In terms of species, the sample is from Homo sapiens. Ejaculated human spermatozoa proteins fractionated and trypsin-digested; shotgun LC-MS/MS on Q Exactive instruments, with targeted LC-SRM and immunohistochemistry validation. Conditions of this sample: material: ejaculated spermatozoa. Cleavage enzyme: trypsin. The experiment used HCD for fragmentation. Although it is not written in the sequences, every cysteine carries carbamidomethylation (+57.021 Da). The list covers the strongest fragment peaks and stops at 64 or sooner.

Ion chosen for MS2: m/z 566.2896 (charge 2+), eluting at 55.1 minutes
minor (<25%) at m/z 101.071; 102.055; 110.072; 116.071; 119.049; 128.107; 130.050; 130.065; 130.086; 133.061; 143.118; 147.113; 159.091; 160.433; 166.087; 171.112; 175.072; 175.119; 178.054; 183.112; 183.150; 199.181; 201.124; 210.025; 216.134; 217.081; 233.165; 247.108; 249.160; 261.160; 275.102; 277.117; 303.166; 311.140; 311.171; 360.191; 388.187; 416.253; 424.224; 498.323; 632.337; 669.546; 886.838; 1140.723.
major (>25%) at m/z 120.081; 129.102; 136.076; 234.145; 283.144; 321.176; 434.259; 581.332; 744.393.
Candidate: [Gln->pyro-Glu]-QYIYFLSSK
Posterior probability: 99%
Error: -0.1 ppm
From protein: Adenylate kinase 9 (AK9, Q5TCS8)
Protein's organism: Homo sapiens
Measured neutral mass: 1130.565 Da
Fragment annotation: 147.113 [y1], 234.145 [y2], 321.176 [y3], 434.259 [y4], 581.332 [y5], 744.393 [y6], 275.102 [b2], 388.187 [b3], 129.102 [y1-18], 130.086 [y1-17], 216.134 [y2-18], 303.166 [y3-18], 416.253 [y4-18], 247.108 [a2], 360.191 [a3], 175.072 [int(SS)], 183.112 [int(LS-18)], 201.124 [int(LS)], 233.165 [int(FL-28)], 261.160 [int(FL)], 283.144 [int(YF-28)], 311.140 [int(YF)], 424.224 [int(IYF)], 101.071 [Q immonium], 120.081 [F immonium], 136.076 [Y immonium]